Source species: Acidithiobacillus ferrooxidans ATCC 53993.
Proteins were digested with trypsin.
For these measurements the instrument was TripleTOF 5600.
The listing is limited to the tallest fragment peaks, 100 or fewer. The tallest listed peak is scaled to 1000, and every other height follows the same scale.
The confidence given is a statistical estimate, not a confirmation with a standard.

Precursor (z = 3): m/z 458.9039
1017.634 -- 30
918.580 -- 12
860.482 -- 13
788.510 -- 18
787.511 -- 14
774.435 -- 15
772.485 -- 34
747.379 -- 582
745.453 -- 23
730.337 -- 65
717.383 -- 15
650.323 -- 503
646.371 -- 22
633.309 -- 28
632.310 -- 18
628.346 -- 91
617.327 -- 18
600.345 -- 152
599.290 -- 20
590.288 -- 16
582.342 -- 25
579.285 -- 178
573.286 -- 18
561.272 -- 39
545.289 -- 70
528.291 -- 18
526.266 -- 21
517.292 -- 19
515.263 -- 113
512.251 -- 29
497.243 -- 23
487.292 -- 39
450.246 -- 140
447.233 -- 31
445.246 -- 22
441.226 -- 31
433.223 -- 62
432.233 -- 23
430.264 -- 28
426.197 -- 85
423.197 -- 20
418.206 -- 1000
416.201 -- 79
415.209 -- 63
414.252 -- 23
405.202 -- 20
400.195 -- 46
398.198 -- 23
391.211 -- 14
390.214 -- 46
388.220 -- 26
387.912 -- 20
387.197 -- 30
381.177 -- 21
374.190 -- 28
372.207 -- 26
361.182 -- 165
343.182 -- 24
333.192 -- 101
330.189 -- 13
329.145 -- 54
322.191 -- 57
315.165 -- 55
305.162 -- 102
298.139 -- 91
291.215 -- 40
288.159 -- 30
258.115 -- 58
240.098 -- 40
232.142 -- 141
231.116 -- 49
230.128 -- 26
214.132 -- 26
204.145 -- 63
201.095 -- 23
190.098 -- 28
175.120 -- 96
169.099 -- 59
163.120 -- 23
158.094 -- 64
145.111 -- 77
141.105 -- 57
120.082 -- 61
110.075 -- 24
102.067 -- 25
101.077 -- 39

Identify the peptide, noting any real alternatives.
[iTRAQ4plex]-SEGPIPAEQFR
Certainty: almost certain
Could also be: n/a

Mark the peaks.
y1 at 175.120; y2 at 322.191; y3 at 450.246; y4 at 579.285; y5 at 650.323; y6 at 747.379; y6(2+) at 374.190; b1 at 232.142; b2 at 361.182; b3 at 418.206; b4 at 515.263; b5 at 628.346; y1-NH3 at 158.094; y2-NH3 at 305.162; y3-H2O at 432.233; y3-NH3 at 433.223; y4-H2O at 561.272; y5-H2O at 632.310; y5-NH3 at 633.309; b3-H2O at 400.195; b4-H2O at 497.243; a1 at 204.145; a2 at 333.192; a3 at 390.214; a5 at 600.345; int PA at 169.099; int PAE at 298.139; int AEQ at 329.145; int PAEQ at 426.197; imm. F at 120.082; tag ion at 145.111

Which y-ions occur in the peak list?
y1, y2, y3, y4, y5 and y6.

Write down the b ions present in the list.
b1, b2, b3, b4 and b5.

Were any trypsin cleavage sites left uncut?
No, none.

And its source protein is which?
30S ribosomal protein S1 (DN052_02460, A0A2W1K5E4), residues 53 to 63; the same sequence is also encoded elsewhere (other genes: 1).